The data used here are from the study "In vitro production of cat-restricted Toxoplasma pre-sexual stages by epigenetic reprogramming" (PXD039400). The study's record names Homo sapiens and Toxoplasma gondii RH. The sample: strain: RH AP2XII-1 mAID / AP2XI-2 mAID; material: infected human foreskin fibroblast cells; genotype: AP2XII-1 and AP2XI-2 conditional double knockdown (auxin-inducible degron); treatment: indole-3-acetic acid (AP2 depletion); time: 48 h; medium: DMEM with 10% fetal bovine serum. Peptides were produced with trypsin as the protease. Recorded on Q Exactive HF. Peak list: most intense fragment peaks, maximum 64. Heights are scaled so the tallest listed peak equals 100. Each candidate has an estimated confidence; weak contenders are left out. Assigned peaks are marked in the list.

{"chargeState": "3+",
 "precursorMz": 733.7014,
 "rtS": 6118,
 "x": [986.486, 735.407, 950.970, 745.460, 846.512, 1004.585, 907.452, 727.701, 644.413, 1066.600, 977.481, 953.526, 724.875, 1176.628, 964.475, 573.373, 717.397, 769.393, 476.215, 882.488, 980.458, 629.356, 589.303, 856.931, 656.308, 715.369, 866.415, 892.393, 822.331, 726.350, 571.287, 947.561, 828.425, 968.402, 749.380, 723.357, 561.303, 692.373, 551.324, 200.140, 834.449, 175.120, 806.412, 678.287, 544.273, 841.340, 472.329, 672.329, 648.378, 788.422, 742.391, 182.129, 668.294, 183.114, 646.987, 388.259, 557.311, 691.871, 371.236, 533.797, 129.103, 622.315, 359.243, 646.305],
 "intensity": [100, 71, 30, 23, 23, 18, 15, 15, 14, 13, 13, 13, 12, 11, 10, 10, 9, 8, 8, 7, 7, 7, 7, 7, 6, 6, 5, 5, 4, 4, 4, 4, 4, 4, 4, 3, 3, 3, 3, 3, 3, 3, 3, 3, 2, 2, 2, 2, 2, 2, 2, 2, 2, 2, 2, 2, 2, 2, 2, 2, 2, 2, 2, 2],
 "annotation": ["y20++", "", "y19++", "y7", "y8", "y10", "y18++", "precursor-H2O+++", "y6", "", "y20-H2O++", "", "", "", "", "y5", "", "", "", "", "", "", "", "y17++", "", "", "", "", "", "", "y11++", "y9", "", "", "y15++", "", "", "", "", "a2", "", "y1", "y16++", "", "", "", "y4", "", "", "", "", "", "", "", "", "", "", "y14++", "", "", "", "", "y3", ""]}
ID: QVASTTNDIAGDGTTTATLLAR, carrying a sodium ion in place of a proton (+21.982 Da) at an undetermined site
Match confidence: probable
Source protein: Heat shock protein 60 (BN1205_004250, B9PPQ1)
Species: Toxoplasma gondii
Neutral mass: 2198.082 Da